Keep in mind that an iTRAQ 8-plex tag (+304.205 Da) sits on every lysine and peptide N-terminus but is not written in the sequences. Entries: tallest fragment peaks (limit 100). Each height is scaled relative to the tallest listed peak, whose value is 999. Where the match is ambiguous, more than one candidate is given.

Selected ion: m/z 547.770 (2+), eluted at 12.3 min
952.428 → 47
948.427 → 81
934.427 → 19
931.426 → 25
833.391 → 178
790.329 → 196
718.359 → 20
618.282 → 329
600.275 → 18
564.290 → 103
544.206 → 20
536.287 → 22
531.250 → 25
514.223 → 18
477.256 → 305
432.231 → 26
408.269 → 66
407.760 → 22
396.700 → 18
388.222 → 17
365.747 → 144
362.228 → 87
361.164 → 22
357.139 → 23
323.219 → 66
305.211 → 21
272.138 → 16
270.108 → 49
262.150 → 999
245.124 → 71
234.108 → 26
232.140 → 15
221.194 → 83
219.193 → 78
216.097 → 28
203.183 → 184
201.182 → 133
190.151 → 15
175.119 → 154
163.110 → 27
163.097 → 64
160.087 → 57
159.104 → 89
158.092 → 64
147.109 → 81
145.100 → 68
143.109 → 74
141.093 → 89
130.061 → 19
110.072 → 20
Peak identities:
y1 +R 175.119
y2 +S 262.150
y5 +PGD 531.250
y6 +S 618.282
b1 +G 362.228
b2 +D 477.256
b3 +S 564.290
b5 +PG 718.359
b6 +D 833.391
y1-NH3 158.092
y2-NH3 245.124
y5-NH3 514.223
y6-H2O 600.275
internal PGD 270.108
internal DSPG 357.139
whole tag 305.211
Best candidate: GDSPGDSR, probability 99%
Modifications: only the fixed ones
Theoretical neutral mass: 1093.5307 Da
Intensity explained: 56%
Bonds covered: 6 of 7
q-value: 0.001
Stretches of unproven order: P4-G5

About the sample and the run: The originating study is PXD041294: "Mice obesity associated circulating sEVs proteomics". Sample details: organism: Mus musculus; strain: C57BL/6; material: circulating small extracellular vesicles from blood; extract: ultracentrifugation-purified small extracellular vesicles, tryptic peptides; diet: control diet and high fat diet samples mixed (iTRAQ). Cleaved with trypsin. Data acquired on Q Exactive.